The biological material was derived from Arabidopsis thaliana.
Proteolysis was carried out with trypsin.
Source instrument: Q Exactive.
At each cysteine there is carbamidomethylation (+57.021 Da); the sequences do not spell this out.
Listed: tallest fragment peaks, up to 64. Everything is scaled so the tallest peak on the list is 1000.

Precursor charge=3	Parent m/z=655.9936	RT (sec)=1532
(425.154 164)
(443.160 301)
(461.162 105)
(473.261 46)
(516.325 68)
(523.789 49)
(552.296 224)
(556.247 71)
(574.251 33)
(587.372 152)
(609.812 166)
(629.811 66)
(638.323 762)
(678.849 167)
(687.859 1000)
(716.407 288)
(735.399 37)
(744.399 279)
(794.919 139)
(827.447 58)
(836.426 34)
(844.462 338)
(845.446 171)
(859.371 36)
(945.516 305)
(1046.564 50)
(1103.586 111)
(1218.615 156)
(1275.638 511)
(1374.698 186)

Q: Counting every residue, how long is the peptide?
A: It contains 18 residues.

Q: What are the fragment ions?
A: y4 at 516.325; y5 at 587.372; y6 at 716.407; y7 at 844.462; y8 at 945.516; y8++ at 473.261; y9 at 1046.564; y9++ at 523.789; y10 at 1103.586; y10++ at 552.296; y11 at 1218.615; y11++ at 609.812; y12 at 1275.638; y12++ at 638.323; y13 at 1374.698; y13++ at 687.859; y14++ at 744.399; y15++ at 794.919; y16++ at 845.446; y7-NH3 at 827.447; y12-NH3++ at 629.811; y13-H2O++ at 678.849; y14-H2O++ at 735.399; b5-H2O at 574.251

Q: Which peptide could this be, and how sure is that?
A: {"EM(+15.99)TTIVGDGTTQEAVNKR": "very strong, 99%"}

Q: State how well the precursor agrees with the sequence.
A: +5.9 ppm, based on a calculated m/z of 655.9897.

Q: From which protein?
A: Chaperonin 60 subunit beta 2, chloroplastic (CPN60B2, Q9LJE4), residues 378 to 395; it is shared, with other genes numbering 2.

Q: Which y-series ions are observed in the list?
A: y4, y5, y6, y7, y8, y9, y10, y11, y12, y13, y14, y15 and y16.